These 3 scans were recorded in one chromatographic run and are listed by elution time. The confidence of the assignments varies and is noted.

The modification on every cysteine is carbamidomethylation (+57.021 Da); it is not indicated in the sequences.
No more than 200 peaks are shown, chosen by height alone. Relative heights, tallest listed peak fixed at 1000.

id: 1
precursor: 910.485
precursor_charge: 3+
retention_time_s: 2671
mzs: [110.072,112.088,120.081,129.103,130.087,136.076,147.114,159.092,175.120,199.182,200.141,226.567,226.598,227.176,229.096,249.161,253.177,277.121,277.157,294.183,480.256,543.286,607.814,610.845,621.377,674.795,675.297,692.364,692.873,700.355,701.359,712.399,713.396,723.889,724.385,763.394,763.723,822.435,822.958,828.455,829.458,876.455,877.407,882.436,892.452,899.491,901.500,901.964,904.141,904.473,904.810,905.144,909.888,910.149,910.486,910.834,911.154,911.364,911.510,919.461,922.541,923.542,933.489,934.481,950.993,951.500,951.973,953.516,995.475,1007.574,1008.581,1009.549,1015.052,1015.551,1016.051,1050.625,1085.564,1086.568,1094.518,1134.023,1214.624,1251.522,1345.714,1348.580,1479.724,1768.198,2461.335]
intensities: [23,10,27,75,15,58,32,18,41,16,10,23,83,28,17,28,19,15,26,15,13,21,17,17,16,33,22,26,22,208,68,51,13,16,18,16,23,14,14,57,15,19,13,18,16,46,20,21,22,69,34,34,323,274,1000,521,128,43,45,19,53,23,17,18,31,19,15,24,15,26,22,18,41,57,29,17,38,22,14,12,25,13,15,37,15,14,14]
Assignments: 175.120 [y1 +R], 700.355 [y6], 828.455 [y7 +K], 899.491 [y8 +A], 1085.564 [y9 +W], 543.286 [y9^2+], 1214.624 [y10 +E], 607.814 [y10^2+], 227.176 [b2 +IL], 712.399 [b6], 922.541 [b8 +PI], 1050.625 [b9 +K], 822.435 [b14^2+], 950.993 [b16^2+ +WA], 1015.052 [b17^2+ +K], 951.973 [y16-NH3^2+], 610.845 [b11-H2O^2+], 199.182 [a2], 904.141 [parent-H2O^3+], 904.473 [parent-NH3^3+], 910.149 [parent^3+], 200.141 [AK internal], 277.121 [FE internal], 110.072 [imm. H], 112.088 [imm. R-NH3], 120.081 [imm. F], 159.092 [imm. W], 701.359 [y6 isotope], 713.396 [b6 isotope], 829.458 [y7 isotope], 904.810 [parent-NH3^3+ isotope], 905.144 [parent-NH3^3+ 2nd isotope], 910.486 [parent^3+ isotope], 923.542 [b8 isotope], 951.500 [b16^2+ isotope], 1015.551 [b17^2+ isotope], 1016.051 [b17^2+ 2nd isotope], 1086.568 [y9 isotope]
Rank 1: ILVDRDPIKTSFEEWAKPGHFSR selected as M+1
Confidence in the match: 90%
Not ruled out: none close
Modifications: none
Backbone bonds with an ion: 10 of 22
Neutral mass: 2728.433 Da (M+1 peak)

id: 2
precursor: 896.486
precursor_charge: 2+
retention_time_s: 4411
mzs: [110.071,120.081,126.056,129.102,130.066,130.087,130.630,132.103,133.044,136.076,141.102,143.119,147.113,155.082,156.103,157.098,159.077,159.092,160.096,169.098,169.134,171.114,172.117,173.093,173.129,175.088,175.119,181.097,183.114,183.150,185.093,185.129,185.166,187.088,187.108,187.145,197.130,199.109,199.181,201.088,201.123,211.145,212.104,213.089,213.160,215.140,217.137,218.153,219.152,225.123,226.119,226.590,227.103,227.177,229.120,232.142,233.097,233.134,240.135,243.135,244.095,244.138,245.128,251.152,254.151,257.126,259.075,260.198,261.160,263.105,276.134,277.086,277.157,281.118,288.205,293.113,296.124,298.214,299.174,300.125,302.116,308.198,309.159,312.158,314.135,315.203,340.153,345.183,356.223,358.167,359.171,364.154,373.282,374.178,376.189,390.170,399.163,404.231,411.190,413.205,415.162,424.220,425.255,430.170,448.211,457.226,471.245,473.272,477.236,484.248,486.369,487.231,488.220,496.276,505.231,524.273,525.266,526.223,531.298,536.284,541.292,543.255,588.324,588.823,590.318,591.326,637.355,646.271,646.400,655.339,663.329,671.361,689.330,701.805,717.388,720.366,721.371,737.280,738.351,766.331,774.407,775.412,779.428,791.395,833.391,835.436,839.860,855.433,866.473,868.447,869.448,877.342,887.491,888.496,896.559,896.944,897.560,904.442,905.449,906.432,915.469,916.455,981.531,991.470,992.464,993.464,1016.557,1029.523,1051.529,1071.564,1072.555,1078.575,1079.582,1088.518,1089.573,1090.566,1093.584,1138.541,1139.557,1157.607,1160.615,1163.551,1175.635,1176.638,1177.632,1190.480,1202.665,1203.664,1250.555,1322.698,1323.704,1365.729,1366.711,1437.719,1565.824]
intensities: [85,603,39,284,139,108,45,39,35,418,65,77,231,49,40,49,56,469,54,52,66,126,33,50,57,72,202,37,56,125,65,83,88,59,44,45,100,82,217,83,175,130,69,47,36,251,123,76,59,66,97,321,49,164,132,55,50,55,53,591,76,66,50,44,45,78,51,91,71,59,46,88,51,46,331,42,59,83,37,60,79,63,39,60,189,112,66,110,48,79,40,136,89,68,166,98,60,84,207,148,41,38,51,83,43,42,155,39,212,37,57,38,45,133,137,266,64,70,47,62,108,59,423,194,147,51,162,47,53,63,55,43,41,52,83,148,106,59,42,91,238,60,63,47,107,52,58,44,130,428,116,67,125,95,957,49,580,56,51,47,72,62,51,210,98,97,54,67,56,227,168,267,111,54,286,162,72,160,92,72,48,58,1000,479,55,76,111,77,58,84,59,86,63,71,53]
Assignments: 175.119 [y1 +R], 288.205 [y2 +L], 717.388 [y7], 774.407 [y8 +G], 887.491 [y9 +I], 1089.573 [y10 +W(ox)], 1202.665 [y11 +I], 1365.729 [y12 +Y], 1565.824 [y14 +AE], 227.177 [b2 +II], 298.214 [b3 +A], 590.318 [b5 +EY], 1071.564 [y10-H2O], 536.284 [y10-H2O^2+], 199.181 [a2], 364.154 [AEY internal], 477.236 [IAEY internal], 136.076 [imm. Y], 159.092 [imm. W], 160.096 [imm. W isotope], 591.326 [b5 isotope], 775.412 [y8 isotope], 888.496 [y9 isotope], 1203.664 [y11 isotope]
Rank 1: IIAEYIW(ox)IGGSGIDLR
Confidence in the match: 75%
Not ruled out: none close
Neutral mass: 1790.957 Da

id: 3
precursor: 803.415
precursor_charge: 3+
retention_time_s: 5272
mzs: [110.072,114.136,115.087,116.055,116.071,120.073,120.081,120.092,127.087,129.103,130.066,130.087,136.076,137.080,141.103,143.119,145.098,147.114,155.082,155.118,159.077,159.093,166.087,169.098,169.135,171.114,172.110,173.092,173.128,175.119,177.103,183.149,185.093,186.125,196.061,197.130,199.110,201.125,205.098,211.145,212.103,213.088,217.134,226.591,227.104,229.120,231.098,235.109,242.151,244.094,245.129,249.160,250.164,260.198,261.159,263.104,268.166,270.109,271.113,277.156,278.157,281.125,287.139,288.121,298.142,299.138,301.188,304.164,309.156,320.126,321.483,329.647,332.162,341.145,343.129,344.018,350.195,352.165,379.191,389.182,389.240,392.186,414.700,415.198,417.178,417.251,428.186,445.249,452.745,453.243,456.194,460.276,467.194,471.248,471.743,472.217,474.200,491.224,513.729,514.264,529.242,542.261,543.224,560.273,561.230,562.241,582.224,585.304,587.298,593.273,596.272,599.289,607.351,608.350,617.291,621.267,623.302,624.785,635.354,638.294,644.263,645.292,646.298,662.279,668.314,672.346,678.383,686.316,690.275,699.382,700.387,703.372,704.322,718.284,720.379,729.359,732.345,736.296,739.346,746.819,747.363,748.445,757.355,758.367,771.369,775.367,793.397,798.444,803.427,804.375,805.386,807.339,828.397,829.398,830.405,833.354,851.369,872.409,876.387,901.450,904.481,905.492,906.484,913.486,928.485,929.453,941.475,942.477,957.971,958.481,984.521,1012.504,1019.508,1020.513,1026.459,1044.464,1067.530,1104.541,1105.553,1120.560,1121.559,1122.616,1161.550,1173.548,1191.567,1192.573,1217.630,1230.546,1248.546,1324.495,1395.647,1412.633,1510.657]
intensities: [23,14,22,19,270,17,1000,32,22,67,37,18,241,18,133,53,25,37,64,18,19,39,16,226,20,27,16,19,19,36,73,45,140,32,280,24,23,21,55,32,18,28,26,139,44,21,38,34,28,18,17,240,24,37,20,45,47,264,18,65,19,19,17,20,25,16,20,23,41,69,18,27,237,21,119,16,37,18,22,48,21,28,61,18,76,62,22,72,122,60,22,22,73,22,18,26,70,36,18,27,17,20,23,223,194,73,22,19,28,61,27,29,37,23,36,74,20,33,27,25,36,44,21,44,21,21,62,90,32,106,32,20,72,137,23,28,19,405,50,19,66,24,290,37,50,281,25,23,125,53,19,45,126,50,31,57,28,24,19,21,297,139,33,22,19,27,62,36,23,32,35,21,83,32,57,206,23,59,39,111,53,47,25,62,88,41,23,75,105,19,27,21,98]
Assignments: 147.114 [y1 +K], 260.198 [y2 +L], 389.240 [y3 +E], 460.276 [y4 +A], 607.351 [y5 +F], 678.383 [y6 +A], 904.481 [y8 +PE], 452.745 [y8^2+], 1019.508 [y9 +D], 1120.560 [y10 +T], 277.156 [b2 +LY], 1104.541 [b11], 1217.630 [b12 +L], 129.103 [y1-H2O], 130.087 [y1-NH3], 587.298 [y11-H2O^2+], 672.346 [y13-H2O^2+], 249.160 [a2], 212.103 [PGG internal], 242.151 [GLA internal], 268.166 [PLG internal], 270.109 [ATD-H2O internal], 288.121 [ATD internal], 298.142 [PEA internal], 299.138 [PGGS internal], 561.230 [PGGSFD internal], 645.292 [PEAFAE internal], 120.081 [imm. F], 136.076 [imm. Y], 137.080 [imm. Y isotope], 250.164 [a2 isotope], 271.113 [ATD-H2O internal isotope], 278.157 [b2 isotope], 453.243 [y8^2+ isotope], 608.350 [y5 isotope], 646.298 [PEAFAE internal isotope], 905.492 [y8 isotope], 1020.513 [y9 isotope], 1105.553 [b11 isotope], 1121.559 [y10 isotope]
Rank 1: LYPGGSFDPLGLATDPEAFAELK
Confidence in the match: 90%
Not ruled out: none close
Modifications: none
Backbone bonds with an ion: 12 of 22
Neutral mass: 2407.223 Da

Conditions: This sample is of Arabidopsis thaliana origin. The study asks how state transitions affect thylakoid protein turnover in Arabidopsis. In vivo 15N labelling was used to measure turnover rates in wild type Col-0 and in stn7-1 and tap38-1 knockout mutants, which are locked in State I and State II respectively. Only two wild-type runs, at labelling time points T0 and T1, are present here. Conditions of this sample: strain: Col-0; genotype: wild type; treatment: 15N metabolic labelling. Proteolysis was carried out with trypsin. MS2 spectra: HCD, acquired on Orbitrap Exploris 240.